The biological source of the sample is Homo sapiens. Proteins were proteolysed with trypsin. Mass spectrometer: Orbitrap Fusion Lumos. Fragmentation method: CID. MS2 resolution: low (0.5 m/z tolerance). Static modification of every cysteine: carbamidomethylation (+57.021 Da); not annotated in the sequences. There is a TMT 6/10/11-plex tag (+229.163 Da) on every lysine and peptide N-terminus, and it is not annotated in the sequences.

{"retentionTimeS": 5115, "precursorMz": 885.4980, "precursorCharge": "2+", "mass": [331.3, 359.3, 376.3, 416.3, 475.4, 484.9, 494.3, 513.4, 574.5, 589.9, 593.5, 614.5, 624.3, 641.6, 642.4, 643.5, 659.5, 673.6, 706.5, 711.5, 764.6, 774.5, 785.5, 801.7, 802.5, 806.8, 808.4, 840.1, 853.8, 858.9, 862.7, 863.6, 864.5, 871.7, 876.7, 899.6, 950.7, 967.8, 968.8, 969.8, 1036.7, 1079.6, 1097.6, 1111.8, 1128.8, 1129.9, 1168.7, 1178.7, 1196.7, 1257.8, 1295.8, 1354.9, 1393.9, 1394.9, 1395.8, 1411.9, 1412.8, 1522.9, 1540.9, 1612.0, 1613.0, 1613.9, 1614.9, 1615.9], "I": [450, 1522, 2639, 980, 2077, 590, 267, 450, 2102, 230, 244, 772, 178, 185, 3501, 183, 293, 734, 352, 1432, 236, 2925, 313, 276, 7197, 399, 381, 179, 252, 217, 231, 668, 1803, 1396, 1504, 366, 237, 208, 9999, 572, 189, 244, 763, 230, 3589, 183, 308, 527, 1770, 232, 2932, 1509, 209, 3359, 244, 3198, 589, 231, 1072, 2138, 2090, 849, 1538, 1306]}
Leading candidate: EGPECPPTVVVK
How sure: high, 99%
Mods: only the fixed ones | Chemical formula: C73[13C]8H134N16[15N]2O23S | Calculated mass: 1768.9799 Da | Matched intensity: 79% | Bonds covered: 10 of 11 | Taxon: Homo sapiens | Neutral mass: 1768.981 Da | Order not fixed by the main ion series: P7-T8
Peaks accounted for: y7 = 968.8 | b5 = 802.5 | y8 = 1128.8 | b4 = 642.4 | b11 = 1394.9 | y11 = 1411.9 | b10 = 1295.8 | a5 = 774.5 | y1 = 376.3 | y3 = 574.5 | y2 = 475.4 | b9 = 1196.7 | b1 = 359.3 | y10 = 1354.9 | precursor-H2O++ = 876.7 | y6 = 871.7 | b2 = 416.3 | a4 = 614.5 | b8 = 1097.6 | y4 = 673.6 | y7++ = 484.9 | y11 isotope = 1412.8 | y7 isotope = 969.8 | b9-H2O = 1178.7 | b3 = 513.4 | a1 = 331.3 | b6 = 899.6 | y11++ = 706.5 | b5-NH3 = 785.5 | a9 = 1168.7 | y6-H2O = 853.8 | b8-H2O = 1079.6 | b11 isotope = 1395.8 | y7-H2O = 950.7 | y9 = 1257.8 | y8-NH3 = 1111.8 | y11-H2O = 1393.9 | y8 isotope = 1129.9 | b4 isotope = 643.5 | b4-H2O = 624.3